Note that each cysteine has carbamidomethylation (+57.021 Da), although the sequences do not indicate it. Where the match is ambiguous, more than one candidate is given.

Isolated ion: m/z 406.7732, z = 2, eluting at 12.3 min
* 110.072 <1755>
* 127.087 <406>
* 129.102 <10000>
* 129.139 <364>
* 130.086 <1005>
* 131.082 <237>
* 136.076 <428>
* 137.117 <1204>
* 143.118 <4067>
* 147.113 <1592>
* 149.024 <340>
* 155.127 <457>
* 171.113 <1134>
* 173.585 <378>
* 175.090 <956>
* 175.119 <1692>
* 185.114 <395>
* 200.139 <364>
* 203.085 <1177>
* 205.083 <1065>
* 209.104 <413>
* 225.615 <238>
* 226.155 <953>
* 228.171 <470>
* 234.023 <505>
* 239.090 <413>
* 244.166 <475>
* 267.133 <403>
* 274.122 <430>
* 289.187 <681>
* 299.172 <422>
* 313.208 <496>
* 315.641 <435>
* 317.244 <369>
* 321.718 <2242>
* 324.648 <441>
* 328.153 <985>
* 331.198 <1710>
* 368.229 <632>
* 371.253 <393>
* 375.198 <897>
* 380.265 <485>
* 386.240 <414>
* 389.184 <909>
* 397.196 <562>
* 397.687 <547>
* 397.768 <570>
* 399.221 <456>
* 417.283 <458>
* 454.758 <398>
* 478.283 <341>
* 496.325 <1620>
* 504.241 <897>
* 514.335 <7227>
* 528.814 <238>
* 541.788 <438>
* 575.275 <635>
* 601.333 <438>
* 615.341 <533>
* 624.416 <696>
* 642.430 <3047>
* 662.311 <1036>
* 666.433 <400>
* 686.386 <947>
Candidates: {"AVKPKAAK": 0.99}
Modifications: none
Monoisotopic mass: 811.5280 Da
Annotated peaks: 129.102: y1-18; 514.335: y5; 143.118: a2; 642.430: y6; 321.718: y6^2+; 147.113: y1; 171.113: b2; 130.086: y1-17; 289.187: y3; 368.229: int. PKAA; 397.768: parent-18^2+; 313.208: y6-17^2+; 417.283: y4; 666.433: b7; 371.253: y7^2+; 200.139: y2-18

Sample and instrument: The biological material was derived from Homo sapiens. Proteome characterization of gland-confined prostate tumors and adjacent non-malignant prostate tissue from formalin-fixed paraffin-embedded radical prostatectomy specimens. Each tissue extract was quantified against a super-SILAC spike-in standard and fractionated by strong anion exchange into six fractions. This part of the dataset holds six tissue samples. Sample conditions: material: FFPE prostate tissue; extract: whole cell protein extract; method: super-SILAC spike-in, SAX fractionation, Q Exactive. The protein sample was treated with trypsin for digestion. The method of fragmentation was HCD.